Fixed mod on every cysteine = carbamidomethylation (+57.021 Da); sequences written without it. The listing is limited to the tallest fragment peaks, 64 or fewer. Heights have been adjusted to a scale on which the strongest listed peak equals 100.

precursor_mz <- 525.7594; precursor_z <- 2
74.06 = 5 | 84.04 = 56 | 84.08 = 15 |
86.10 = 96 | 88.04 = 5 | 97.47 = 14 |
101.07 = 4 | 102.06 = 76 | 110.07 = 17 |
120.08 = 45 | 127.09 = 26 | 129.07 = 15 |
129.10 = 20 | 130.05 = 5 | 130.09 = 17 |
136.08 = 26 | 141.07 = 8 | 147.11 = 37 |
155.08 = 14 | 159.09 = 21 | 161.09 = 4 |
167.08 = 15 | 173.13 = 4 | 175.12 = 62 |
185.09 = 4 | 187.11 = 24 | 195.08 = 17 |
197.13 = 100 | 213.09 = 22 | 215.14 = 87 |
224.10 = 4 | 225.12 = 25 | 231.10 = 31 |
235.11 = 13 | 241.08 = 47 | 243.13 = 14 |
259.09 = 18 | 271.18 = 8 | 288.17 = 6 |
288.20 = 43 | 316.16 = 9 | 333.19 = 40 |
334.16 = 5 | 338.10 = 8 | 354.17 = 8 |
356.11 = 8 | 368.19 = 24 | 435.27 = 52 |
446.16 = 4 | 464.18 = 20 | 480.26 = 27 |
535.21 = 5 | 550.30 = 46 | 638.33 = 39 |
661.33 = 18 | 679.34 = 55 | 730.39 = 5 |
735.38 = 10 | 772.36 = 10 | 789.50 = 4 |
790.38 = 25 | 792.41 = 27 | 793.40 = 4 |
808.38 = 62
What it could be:
1. ELEEDFIR	0.99
PTMs: none
Elemental formula: C46H71N11O17
Calculated mass: 1049.5029 Da
Mass error: +1.2 ppm
Organism: Mus musculus
Order not shown by the fragments: E1-L2
Labelled peaks:
Imm-E-H2O: 84.04
Imm-L/I: 86.10
Imm-D: 88.04
a1: 102.06
Imm-F: 120.08
y1: 175.12
a2: 215.14
b2-H2O: 225.12
b2: 243.13
y2-NH3: 271.18
y2: 288.20
b3-H2O: 354.17
y3: 435.27
y4: 550.30
y5-H2O: 661.33
y5: 679.34
y6-H2O: 790.38
y6: 808.38
Likely co-fragmented peptide: EEGPSAFWK (2+), giving y1 147.11, b2 259.09, y2 333.19, y3 480.26, y5 638.33, y6 735.38, y7 792.41

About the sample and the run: organism=Mus musculus. Recorded for this sample: genotype: wild type. The peptides result from digestion with trypsin. Spectra were recorded on Q Exactive Plus using HCD fragmentation.